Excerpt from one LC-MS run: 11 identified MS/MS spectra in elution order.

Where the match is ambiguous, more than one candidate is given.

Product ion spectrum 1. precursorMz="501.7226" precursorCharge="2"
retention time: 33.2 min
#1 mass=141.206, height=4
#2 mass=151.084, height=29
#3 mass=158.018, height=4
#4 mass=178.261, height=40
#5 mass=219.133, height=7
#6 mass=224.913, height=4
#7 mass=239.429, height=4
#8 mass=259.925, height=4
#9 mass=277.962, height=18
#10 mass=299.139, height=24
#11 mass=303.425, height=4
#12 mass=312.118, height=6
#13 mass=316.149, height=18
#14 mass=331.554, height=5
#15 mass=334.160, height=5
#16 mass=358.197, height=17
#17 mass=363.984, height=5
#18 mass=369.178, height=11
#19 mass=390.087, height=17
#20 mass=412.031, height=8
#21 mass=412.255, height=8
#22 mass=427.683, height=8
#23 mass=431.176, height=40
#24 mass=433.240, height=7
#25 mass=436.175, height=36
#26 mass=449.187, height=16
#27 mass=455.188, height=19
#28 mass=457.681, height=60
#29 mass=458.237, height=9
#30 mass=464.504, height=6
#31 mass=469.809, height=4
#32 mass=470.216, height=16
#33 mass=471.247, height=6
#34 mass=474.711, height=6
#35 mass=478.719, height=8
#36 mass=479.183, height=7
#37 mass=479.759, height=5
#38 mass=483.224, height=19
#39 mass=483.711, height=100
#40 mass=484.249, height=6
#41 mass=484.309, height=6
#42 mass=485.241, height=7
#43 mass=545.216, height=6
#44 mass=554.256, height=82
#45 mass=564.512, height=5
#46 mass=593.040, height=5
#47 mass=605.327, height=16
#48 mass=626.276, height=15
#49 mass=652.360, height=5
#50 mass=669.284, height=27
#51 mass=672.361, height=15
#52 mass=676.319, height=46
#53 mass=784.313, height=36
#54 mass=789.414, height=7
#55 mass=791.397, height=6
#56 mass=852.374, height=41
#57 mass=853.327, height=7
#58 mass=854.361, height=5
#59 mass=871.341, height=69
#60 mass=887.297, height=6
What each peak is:
y2 219.133
y3 334.160
y4 449.187
b4 455.188
b5 554.256
b6 669.284
b7 784.313
b8 871.341
b8++ 436.175
y3-H2O 316.149
y4-H2O 431.176
b8-H2O 853.327
Peptide call: HSTEVDDSL
Confidence: confident
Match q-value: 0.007; Observed mass: 1001.431 Da

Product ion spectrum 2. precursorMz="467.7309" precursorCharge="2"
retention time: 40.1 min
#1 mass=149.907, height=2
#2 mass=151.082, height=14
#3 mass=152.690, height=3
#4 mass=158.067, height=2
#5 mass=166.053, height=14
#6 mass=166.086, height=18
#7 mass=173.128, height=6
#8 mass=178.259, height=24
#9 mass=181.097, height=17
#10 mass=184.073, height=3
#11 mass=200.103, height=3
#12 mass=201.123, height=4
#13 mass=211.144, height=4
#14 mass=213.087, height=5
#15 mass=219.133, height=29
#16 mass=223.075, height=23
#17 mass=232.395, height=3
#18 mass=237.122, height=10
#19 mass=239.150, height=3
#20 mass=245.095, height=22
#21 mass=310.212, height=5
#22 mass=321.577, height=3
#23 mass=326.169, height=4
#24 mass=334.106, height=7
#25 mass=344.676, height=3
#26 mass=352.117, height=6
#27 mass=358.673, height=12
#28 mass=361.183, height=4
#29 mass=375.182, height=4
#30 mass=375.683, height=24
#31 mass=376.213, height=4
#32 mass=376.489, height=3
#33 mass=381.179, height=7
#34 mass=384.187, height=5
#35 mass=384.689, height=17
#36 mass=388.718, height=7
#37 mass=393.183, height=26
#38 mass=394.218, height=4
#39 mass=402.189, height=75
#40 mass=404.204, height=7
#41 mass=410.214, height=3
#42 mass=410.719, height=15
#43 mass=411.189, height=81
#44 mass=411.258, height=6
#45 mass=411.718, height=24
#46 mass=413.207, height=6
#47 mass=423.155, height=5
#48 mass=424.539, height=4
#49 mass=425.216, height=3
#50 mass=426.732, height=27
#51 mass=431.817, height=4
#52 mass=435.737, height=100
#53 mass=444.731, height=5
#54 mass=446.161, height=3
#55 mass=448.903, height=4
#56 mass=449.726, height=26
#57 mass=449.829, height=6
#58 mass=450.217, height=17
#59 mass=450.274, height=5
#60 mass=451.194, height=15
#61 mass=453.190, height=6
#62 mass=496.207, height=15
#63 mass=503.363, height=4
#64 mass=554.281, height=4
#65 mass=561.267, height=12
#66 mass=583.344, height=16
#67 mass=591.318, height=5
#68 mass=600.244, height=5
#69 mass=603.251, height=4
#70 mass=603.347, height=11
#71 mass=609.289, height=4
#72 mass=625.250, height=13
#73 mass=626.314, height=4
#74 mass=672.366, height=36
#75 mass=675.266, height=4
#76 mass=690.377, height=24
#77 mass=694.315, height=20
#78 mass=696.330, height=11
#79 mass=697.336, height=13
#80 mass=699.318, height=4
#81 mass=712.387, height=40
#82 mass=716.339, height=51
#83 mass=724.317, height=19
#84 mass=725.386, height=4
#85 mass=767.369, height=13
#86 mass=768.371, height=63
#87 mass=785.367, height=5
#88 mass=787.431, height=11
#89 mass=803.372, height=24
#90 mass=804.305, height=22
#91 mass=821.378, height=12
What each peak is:
y1 166.053
y2 223.075
y3 352.117
y4 423.155
y6 625.250
y7 724.317
y8 821.378
b2 211.144
b3 310.212
b4 411.258
b6 583.344
b7 712.387
y3-H2O 334.106
Peptide call: LPVTTAEGM[+15.9949]
Confidence: confident
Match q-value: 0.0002; Observed mass: 933.447 Da

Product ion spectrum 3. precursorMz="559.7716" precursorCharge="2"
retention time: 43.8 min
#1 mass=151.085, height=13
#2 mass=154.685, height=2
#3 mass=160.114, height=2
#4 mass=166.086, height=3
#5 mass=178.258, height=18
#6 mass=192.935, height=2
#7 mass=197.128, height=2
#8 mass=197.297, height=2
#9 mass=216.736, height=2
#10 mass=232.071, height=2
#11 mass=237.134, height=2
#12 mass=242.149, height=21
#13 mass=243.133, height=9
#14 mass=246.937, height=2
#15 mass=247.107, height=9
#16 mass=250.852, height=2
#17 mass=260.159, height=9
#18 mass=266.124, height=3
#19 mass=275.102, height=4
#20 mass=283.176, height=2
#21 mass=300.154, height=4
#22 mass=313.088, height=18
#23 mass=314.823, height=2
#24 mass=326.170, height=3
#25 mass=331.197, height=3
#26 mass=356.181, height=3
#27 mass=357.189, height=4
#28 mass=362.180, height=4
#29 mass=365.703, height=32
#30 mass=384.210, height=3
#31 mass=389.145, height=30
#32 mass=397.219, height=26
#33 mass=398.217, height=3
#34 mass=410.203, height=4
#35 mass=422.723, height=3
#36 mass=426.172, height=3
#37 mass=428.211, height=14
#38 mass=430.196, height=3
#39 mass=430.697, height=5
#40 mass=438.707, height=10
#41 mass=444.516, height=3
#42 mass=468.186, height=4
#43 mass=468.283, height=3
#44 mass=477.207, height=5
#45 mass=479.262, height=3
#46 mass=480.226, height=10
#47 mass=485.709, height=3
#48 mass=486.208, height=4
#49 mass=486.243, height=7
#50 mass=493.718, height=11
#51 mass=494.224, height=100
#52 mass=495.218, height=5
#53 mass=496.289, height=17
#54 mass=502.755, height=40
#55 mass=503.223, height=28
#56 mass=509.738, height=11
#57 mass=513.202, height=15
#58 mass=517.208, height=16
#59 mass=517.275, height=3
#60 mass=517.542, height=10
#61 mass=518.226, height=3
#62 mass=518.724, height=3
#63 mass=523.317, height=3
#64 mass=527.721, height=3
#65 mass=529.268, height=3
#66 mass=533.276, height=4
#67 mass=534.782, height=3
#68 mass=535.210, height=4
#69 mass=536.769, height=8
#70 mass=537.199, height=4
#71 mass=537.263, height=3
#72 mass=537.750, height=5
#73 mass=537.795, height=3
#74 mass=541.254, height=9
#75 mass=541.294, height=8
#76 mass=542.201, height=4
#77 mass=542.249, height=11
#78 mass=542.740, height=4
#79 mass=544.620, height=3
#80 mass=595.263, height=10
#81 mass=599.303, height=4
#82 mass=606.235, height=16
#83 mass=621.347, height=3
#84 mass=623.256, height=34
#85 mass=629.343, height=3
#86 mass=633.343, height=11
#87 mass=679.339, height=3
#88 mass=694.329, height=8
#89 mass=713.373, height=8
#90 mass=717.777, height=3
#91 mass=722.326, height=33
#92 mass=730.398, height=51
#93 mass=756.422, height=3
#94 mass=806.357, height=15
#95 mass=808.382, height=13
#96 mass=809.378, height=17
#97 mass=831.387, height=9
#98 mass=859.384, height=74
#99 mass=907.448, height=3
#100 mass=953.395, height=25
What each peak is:
y2 260.159
y3 397.219
y4 496.289
y5 633.343
y6 730.398
y6++ 365.703
y7++ 422.723
b2 275.102
b3 389.145
b5 623.256
b6 722.326
b7 859.384
b7++ 430.196
b8++ 494.224
y2-H2O 242.149
y2-NH3 243.133
y4-NH3 479.262
y6-NH3 713.373
y6-NH3++ 357.189
b4-H2O 468.186
b5-NH3 606.235
b8-NH3++ 485.709
a2 247.107
a5 595.263
a6 694.329
a7 831.387
int HV 237.134
int HQ 266.124
int PHVHQ 599.303
Peptide call: [-17.0265]-QYNPHVHQL
Confidence: confident
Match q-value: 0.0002; Observed mass: 1117.529 Da

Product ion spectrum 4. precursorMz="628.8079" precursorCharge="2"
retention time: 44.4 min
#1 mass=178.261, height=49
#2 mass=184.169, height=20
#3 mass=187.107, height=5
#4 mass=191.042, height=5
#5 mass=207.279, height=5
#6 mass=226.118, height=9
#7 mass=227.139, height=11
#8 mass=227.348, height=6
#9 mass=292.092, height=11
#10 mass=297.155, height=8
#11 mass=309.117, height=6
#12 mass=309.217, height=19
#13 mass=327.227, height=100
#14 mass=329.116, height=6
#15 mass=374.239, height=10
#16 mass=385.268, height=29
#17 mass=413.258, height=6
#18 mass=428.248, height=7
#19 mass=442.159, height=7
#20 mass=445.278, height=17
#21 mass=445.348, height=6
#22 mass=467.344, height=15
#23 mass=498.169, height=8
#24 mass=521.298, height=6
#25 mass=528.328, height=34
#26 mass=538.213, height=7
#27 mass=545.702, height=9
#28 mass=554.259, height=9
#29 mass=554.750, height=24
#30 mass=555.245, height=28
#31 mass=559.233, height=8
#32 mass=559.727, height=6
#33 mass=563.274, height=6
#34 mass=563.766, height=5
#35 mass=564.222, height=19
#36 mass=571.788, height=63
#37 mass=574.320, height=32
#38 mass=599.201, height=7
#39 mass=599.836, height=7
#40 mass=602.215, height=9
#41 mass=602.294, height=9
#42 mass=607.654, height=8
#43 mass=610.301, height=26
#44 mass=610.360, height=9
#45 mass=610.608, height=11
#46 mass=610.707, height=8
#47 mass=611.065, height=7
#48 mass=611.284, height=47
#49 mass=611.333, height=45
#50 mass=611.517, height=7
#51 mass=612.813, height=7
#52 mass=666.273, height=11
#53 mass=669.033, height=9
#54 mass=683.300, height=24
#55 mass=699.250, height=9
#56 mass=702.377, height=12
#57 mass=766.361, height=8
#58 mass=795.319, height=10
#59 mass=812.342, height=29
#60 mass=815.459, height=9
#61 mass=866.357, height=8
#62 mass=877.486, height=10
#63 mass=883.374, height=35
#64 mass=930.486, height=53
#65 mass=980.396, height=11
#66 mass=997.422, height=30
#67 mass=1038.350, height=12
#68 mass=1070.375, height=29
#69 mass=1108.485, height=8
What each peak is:
y3 374.239
y4 445.278
y5 574.320
y6 702.377
y7 815.459
y8 930.486
y10++ 571.788
b4 442.159
b5 555.245
b6 683.300
b7 812.342
b8 883.374
b9 997.422
y4-NH3 428.248
y10-NH3++ 563.274
b3-H2O 309.117
b5-NH3 538.213
b6-NH3 666.273
b7-NH3 795.319
b8-NH3 866.357
b9-NH3 980.396
b10-NH3 1108.485
b10-H2O++ 554.259
b10-NH3++ 554.750
Peptide call: NPDDLQEANKL
Confidence: confident
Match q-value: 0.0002; Observed mass: 1255.601 Da

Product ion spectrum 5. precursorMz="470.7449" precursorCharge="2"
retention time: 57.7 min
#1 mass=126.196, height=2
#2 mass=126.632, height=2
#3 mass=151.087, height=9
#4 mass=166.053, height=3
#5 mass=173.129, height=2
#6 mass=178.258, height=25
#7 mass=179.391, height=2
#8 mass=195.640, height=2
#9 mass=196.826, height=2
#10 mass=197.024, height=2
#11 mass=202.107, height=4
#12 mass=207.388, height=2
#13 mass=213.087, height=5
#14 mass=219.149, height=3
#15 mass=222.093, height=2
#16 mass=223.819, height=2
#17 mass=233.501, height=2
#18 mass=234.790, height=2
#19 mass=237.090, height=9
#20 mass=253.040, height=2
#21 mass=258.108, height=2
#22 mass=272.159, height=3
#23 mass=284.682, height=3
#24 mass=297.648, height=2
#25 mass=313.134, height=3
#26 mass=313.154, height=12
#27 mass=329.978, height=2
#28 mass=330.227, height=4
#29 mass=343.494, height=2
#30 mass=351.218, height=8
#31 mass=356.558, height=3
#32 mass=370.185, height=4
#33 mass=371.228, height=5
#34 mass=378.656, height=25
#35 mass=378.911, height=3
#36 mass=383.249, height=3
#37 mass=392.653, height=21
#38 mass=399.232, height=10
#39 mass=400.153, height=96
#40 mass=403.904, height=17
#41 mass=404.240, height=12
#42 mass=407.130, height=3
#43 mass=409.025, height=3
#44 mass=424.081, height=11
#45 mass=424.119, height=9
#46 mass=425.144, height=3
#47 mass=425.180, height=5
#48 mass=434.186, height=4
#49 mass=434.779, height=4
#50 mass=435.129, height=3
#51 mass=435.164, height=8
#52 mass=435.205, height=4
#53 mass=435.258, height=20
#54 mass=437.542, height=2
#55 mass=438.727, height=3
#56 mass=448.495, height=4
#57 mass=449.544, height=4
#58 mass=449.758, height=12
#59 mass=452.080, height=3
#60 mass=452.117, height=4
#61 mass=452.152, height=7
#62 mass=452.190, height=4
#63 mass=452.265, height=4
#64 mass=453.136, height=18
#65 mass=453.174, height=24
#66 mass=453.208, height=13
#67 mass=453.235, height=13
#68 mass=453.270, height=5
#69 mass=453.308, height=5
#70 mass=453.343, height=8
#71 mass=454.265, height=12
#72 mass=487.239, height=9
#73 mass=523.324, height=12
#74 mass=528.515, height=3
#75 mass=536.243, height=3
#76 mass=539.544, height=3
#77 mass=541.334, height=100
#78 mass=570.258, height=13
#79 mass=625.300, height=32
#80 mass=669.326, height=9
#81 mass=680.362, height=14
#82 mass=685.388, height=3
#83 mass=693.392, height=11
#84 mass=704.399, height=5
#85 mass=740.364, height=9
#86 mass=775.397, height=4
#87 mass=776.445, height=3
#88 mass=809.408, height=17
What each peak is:
y1 166.053
y2 237.090
y3 400.153
y5 570.258
y6 669.326
y7 740.364
b3 272.159
b4 371.228
b6 541.334
b7 704.399
b6-H2O 523.324
a2 173.129
Peptide call: TVAVGLYAM[+15.9949]
Confidence: confident
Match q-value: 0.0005; Observed mass: 939.475 Da

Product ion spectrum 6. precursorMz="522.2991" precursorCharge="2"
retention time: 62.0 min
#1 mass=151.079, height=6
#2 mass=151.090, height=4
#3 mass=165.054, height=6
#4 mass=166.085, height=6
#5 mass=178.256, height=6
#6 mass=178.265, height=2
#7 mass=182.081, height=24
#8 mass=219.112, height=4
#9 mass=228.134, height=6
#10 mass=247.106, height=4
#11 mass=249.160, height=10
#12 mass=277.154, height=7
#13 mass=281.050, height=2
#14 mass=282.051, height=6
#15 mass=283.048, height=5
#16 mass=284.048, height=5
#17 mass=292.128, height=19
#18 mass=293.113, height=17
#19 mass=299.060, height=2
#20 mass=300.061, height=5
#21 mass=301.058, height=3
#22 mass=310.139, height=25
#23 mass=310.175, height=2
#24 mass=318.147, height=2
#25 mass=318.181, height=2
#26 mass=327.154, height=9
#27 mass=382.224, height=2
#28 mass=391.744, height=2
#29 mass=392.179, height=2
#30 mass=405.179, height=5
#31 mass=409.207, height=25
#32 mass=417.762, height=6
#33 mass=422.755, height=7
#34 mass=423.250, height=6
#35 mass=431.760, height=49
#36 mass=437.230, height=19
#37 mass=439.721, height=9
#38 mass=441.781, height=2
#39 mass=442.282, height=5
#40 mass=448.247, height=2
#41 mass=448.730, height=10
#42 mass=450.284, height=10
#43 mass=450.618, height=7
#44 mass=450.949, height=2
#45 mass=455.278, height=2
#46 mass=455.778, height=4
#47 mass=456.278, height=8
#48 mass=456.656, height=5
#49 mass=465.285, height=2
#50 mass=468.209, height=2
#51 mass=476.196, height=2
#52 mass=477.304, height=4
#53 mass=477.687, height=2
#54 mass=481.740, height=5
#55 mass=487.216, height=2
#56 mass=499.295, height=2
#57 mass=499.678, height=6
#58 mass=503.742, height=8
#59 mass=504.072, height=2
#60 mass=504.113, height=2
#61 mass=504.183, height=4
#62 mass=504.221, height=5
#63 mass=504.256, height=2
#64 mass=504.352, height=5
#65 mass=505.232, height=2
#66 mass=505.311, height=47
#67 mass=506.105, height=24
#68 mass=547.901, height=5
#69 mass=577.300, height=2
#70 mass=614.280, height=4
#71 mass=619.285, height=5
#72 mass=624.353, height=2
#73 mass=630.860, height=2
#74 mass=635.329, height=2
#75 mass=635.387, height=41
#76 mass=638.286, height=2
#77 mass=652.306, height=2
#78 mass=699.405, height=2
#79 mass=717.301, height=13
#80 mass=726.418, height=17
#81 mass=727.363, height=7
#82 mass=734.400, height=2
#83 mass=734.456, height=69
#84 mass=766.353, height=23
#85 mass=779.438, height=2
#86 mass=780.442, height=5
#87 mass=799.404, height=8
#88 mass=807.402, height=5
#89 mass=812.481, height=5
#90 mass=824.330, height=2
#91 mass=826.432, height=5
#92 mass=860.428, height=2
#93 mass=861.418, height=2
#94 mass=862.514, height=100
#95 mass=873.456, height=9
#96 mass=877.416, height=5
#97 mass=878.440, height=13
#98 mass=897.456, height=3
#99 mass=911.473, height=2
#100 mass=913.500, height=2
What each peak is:
y1 182.081
y2 310.139
y3 409.207
b6 635.387
b7 734.456
b8 862.514
b8++ 431.760
y2-H2O 292.128
y2-NH3 293.113
y3-NH3 392.179
b8-H2O++ 422.755
b8-NH3++ 423.250
int VQ 228.134
Peptide call: SALHIIVQY
Confidence: fairly confident
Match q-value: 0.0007; Observed mass: 1042.584 Da
Probable second peptide in the scan: GLM[+15.9949]GFIVYK/2 at m/z 522.28, with y2 310.175, b3 318.147, y6 726.418, y7 873.456, b8 897.456

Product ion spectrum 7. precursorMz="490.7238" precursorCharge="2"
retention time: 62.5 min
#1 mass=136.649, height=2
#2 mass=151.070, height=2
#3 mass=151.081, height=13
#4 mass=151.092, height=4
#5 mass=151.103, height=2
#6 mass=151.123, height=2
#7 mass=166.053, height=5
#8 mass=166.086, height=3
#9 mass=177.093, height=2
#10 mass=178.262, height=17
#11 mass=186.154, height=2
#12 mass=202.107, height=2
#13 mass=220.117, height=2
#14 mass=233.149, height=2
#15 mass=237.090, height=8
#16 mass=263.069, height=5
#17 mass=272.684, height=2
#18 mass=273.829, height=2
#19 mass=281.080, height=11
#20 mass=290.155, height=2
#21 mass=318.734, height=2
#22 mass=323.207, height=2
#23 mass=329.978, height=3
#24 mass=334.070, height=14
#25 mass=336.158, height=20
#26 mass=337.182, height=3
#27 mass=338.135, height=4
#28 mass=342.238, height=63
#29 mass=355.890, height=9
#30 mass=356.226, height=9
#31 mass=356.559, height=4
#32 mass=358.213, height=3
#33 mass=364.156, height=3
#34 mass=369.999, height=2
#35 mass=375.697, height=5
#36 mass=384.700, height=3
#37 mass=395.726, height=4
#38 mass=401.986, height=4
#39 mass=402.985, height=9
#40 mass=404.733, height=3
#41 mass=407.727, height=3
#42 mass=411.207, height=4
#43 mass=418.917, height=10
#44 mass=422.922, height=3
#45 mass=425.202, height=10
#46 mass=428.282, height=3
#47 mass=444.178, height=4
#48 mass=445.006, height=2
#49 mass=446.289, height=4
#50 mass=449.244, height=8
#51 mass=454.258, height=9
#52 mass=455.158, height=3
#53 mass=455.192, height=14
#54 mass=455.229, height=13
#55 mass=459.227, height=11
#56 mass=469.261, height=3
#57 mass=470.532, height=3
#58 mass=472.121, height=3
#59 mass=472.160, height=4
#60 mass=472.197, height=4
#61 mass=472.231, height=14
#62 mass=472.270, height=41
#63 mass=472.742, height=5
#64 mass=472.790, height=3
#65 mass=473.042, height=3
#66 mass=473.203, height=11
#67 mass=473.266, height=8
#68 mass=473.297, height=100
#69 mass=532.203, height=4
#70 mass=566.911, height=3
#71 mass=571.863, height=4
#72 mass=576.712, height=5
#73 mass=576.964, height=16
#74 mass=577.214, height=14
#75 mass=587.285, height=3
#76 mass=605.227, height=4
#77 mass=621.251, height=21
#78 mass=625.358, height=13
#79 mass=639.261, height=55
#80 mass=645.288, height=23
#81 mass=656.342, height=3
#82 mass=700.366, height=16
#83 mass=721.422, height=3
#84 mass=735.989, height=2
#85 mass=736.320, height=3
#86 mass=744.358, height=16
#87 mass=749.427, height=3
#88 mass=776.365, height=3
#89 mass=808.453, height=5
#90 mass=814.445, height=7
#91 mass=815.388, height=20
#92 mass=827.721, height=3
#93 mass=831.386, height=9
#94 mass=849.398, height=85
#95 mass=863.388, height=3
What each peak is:
y1 166.053
y2 237.090
y3 336.158
y4 449.244
b5 532.203
b6 645.288
b7 744.358
b8 815.388
Peptide call: GPDDFIVAM[+15.9949]
Confidence: fairly confident
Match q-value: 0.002; Observed mass: 979.433 Da
Probable second peptide in the scan: EPEPGEPLL/2 at m/z 490.75, with y3 342.238, y6 625.358, b6 639.261, b8 849.398

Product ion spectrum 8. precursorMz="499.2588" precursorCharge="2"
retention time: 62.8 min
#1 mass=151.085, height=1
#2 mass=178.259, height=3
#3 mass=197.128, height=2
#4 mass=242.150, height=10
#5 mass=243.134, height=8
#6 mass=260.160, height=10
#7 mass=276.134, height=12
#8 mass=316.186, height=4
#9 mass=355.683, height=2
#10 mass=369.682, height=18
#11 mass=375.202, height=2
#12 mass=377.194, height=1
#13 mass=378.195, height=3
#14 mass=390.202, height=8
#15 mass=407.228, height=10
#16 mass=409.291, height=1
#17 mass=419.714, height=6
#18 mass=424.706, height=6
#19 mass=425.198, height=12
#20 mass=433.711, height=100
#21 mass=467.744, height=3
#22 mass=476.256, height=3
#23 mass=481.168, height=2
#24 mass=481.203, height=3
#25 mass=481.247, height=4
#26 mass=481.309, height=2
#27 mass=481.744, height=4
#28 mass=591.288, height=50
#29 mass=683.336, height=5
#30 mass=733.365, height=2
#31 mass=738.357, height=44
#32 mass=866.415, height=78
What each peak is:
y2 260.160
y3 407.228
b3 377.194
b5 591.288
b6 738.357
b6++ 369.682
b7 866.415
b7++ 433.711
y2-H2O 242.150
y2-NH3 243.134
y3-NH3 390.202
b7-H2O++ 424.706
b7-NH3++ 425.198
int FQ 276.134
int VFQ 375.202
Peptide call: RYGDVFQI
Confidence: confident
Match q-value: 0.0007; Observed mass: 996.503 Da

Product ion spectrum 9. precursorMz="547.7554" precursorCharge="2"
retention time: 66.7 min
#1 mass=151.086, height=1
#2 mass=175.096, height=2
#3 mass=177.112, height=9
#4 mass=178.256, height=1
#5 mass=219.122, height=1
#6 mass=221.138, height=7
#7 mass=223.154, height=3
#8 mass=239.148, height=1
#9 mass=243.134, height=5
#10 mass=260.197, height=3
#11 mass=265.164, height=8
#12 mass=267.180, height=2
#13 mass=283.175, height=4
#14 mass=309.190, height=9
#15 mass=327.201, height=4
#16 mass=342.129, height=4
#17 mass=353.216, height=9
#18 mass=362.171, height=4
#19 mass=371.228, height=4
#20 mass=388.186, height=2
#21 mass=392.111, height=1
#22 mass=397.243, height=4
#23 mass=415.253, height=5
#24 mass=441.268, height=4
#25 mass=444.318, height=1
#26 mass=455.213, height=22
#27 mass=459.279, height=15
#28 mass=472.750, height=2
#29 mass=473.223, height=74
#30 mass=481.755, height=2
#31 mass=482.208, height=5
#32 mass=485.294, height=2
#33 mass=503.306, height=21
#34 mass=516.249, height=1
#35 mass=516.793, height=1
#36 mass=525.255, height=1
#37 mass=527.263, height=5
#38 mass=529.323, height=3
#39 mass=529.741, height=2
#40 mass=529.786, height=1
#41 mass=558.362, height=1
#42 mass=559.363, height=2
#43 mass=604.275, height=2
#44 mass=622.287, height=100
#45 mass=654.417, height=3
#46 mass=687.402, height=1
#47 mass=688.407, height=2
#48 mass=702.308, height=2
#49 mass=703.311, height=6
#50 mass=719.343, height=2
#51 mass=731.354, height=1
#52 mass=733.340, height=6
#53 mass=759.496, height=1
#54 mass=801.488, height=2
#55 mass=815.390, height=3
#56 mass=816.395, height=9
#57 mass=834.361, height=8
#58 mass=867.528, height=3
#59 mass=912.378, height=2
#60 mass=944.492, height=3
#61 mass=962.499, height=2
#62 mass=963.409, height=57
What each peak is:
y4 473.223
y6 733.340
b3 362.171
b5 622.287
b6 719.343
b7 834.361
b8 963.409
y2-H2O 243.134
y4-H2O 455.213
b5-H2O 604.275
int PDE 342.129
Peptide call: YPTPYPDEL
Confidence: confident
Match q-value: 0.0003; Observed mass: 1093.496 Da

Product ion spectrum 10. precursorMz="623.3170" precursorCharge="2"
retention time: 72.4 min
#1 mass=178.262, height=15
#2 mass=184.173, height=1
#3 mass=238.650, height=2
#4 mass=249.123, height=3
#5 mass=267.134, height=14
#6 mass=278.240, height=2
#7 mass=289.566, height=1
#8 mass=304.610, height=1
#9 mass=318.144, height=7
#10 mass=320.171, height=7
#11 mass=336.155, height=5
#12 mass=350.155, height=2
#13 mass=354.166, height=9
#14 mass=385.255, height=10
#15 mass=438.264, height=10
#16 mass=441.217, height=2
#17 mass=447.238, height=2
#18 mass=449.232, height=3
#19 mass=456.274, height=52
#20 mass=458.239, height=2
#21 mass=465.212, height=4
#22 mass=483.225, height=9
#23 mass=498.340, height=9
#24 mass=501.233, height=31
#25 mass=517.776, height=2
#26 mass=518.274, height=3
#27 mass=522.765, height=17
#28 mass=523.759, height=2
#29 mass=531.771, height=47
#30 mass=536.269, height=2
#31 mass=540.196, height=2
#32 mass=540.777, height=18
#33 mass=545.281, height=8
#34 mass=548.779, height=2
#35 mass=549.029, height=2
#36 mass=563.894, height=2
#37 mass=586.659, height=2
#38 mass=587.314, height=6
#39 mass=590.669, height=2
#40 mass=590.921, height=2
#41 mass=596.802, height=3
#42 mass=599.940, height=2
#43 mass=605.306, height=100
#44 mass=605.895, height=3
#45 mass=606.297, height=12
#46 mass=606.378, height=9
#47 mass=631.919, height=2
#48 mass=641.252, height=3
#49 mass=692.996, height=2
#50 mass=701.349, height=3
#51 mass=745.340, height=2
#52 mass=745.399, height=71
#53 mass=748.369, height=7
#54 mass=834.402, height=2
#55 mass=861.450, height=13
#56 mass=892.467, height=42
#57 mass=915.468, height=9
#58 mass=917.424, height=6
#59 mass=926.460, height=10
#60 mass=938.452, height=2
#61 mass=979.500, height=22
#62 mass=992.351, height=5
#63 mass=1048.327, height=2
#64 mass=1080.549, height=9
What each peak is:
y2 267.134
y3 354.166
y4 501.233
y6 701.349
y8 926.460
b2 320.171
b4 545.281
b6 745.399
b7 892.467
b8 979.500
b9 1080.549
b9++ 540.777
y2-H2O 249.123
y3-H2O 336.155
y4-H2O 483.225
b9-H2O++ 531.771
Peptide call: RYPQSIFSTF
Confidence: confident
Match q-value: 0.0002; Observed mass: 1244.619 Da

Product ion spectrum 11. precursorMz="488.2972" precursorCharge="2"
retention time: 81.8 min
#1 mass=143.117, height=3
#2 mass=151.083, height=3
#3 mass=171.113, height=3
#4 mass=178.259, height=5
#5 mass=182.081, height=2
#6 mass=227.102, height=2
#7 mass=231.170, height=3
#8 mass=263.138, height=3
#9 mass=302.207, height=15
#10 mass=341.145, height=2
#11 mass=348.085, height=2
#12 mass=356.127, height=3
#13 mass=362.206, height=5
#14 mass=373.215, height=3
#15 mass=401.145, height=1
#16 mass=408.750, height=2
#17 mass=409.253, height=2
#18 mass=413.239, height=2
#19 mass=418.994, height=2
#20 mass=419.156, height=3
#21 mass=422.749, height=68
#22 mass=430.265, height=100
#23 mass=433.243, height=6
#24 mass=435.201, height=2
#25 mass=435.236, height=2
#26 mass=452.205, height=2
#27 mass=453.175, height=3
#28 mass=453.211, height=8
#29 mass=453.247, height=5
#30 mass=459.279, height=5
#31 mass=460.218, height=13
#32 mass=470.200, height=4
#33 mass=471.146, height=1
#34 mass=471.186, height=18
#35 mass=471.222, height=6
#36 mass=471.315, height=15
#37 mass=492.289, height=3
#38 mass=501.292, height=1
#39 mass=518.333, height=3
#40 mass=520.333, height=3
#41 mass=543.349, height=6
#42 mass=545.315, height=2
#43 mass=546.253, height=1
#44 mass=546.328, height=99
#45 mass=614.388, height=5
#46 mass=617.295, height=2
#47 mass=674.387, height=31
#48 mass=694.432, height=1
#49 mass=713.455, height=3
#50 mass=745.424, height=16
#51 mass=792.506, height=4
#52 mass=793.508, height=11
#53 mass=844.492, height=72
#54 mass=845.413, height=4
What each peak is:
y2 231.170
y3 302.207
y4 430.265
y5 543.349
y6 614.388
y7 713.455
b2 263.138
b3 362.206
b4 433.243
b5 546.328
b6 674.387
b7 745.424
b8 844.492
y4-NH3 413.239
a5 518.333
int VA-CO 143.117
int VA 171.113
Peptide call: VYVAIQAVL
Confidence: confident
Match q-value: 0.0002; Observed mass: 974.580 Da

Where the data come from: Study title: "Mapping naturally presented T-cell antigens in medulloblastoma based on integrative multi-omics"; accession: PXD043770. Taxonomy: Homo sapiens. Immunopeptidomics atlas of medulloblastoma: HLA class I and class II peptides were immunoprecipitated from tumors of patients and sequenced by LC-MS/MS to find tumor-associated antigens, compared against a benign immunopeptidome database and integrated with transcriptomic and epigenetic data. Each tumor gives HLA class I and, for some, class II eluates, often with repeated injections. Recorded for this sample: material: brain tumor tissue; clinical group: medulloblastoma; extract: HLA class I immunoprecipitation (W6/32). The workflow contained no protease digestion step. Setup: Orbitrap Fusion Lumos, CID.